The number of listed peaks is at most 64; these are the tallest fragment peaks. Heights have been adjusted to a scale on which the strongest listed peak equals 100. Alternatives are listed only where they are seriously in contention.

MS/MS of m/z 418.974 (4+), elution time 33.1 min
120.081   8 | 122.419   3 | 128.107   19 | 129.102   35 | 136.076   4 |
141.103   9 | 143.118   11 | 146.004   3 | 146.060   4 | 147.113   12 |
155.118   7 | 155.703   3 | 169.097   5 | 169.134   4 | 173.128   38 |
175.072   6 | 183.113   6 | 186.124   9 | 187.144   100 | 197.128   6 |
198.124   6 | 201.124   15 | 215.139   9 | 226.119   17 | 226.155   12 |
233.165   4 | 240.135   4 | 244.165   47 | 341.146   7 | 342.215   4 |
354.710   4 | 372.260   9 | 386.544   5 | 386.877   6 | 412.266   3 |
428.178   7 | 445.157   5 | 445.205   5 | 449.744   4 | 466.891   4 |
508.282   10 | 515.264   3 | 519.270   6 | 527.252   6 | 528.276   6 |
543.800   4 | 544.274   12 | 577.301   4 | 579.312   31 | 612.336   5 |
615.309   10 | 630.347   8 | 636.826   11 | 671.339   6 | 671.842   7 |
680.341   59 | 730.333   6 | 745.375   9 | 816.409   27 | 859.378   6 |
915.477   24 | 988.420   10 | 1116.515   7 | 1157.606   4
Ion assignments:
147.113 y1 +K
244.165 y2 +P
372.260 y3 +K
630.347 y5 +EE
745.375 y6 +D
816.409 y7 +A
915.477 y8 +V
1157.606 y10 +GK[Carbamidomethyl]
579.312 y10^2
386.544 y10^3
636.826 y11^2 +D
680.341 y12^2 +S
201.124 b2 +VT
129.102 y1-H2O
226.155 y2-H2O
612.336 y5-H2O
671.339 y12-H2O^2
183.113 b2-H2O
173.128 a2
187.144 internal TI-CO
197.128 internal TI-H2O
215.139 internal TI
342.215 internal GK[Carbamidomethyl]V
445.157 internal ADEE
445.205 internal SDGK[Carbamidomethyl]
386.877 y10^3 13C
671.842 y12-H2O^2 13C
Rank 1: VTISDGK[Carbamidomethyl]VADEEKPK (0.70)

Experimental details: The digest was prepared with trypsin. The spectra come from Orbitrap Exploris 480, and fragmentation was by HCD.